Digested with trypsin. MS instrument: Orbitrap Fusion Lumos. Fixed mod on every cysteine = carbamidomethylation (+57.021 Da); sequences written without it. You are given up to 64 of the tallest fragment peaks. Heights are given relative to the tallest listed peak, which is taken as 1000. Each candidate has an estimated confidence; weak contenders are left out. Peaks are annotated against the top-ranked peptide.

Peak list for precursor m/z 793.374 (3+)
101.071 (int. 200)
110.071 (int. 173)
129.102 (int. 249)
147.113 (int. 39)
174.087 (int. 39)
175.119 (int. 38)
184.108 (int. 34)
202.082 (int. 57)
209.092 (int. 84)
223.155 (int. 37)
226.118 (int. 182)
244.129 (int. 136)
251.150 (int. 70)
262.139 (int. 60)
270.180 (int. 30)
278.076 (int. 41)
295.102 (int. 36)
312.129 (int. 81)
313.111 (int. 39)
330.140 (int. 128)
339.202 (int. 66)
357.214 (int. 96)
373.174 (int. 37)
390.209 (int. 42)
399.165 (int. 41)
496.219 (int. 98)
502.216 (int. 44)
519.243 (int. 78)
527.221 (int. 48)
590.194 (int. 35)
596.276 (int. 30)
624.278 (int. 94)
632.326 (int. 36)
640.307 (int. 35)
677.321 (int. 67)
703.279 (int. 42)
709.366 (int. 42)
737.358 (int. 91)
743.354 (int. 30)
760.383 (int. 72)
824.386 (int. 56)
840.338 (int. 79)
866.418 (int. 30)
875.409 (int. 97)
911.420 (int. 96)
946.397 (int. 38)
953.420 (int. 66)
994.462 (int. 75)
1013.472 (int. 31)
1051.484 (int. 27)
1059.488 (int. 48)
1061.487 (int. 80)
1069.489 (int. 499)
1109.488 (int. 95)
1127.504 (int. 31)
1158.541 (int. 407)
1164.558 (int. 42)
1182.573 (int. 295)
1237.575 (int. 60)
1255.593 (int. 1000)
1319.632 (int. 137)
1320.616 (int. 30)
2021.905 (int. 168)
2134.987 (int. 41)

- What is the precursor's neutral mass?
  The expression (m/z − 1.00728) × 3 evaluates to 2377.100 Da.

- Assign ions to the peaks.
  175.12 [y_1 +R]; 390.21 [y_3 +TN]; 677.32 [y_6 +SAE]; 824.39 [y_7 +F]; 911.42 [y_8 +S]; 1069.49 [y_10 +GT]; 1182.57 [y_11 +L]; 1319.63 [y_12 +H]; 2021.91 [y_18]; 2134.99 [y_19 +I]; 244.13 [b_2 +DK]; 357.21 [b_3 +I]; 946.40 [b_8]; 1059.49 [b_9 +L]; 994.46 [y_9-H2O]; 1051.48 [y_10-H2O]; 1164.56 [y_11-H2O]; 226.12 [b_2-H2O]; 339.20 [b_3-H2O]; 110.07 [imm(H)]

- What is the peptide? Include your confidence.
  1. DKISEEEDLHLGTSFSAETNR, very high

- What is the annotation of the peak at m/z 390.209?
  m/z 390.209, ion y_3, the last 3 residues (TNR), charge 1+.

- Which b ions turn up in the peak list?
  b2, b3, b8 and b9.